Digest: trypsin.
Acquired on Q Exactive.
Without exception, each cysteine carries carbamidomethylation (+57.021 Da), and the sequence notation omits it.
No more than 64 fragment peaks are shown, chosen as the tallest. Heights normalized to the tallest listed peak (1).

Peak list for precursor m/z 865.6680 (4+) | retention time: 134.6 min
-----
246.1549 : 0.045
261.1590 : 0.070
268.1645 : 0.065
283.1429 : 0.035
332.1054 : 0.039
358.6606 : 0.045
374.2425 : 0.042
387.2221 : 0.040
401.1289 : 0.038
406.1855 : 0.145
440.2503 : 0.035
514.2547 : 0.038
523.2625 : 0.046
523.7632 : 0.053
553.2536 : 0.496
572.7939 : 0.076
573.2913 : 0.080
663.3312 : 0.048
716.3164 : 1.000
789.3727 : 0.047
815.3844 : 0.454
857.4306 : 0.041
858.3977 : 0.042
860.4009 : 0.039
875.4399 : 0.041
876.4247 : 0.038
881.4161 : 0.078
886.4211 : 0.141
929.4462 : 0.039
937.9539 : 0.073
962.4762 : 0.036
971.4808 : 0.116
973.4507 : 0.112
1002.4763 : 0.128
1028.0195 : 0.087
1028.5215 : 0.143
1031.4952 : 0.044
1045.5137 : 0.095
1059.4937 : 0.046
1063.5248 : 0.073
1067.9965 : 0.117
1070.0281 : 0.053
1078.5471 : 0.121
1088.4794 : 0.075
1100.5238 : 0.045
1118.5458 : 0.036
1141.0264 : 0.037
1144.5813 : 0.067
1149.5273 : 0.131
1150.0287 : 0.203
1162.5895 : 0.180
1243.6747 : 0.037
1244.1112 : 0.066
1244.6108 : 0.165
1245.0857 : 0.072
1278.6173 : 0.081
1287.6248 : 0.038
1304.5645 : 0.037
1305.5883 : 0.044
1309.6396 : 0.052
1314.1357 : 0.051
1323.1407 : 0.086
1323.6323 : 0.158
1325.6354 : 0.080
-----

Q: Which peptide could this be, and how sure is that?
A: ATLTADKSSSTVYMELSRLTSEDSAVYFCAR
Posterior probability: 99%

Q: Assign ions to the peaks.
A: 246.1549 [y2], 268.1645 [b3-H2O], 332.1054 [int SED], 358.6606 [y5 2+], 387.2221 [b4], 406.1855 [y3], 440.2503 [b5-H2O], 523.2625 [b11-H2O 2+], 523.7632 [b11-H2O 2+ M+1], 553.2536 [y4], 572.7939 [b12-H2O 2+], 573.2913 [b6], 663.3312 [b13 2+], 716.3164 [y5], 815.3844 [y6], 857.4306 [b9-H2O], 875.4399 [b9], 881.4161 [y15 2+], 886.4211 [y7], 929.4462 [y16-NH3 2+], 937.9539 [y16 2+], 962.4762 [b10], 971.4808 [b18 2+], 973.4507 [y8], 1002.4763 [y17 2+], 1028.0195 [b19 2+], 1028.5215 [b19 2+ M+1], 1045.5137 [b11-H2O], 1063.5248 [b11], 1067.9965 [y18 2+], 1070.0281 [b20-NH3 2+], 1078.5471 [b20 2+], 1088.4794 [y9], 1144.5813 [b12-H2O], 1149.5273 [y19 2+], 1150.0287 [y19 2+ M+1], 1162.5895 [b12], 1278.6173 [b24-H2O 2+], 1304.5645 [y11], 1314.1357 [b25-H2O 2+], 1323.1407 [b25 2+], 1323.6323 [b25 2+ M+1]

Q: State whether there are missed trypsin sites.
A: 2, C-terminal to K7 and R18.

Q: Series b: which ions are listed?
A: b4, b6, b9, b10, b11, b12, b13, b18, b19, b20 and b25.

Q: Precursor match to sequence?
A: Compared with the calculated m/z (865.6656), the error amounts to +2.7 ppm.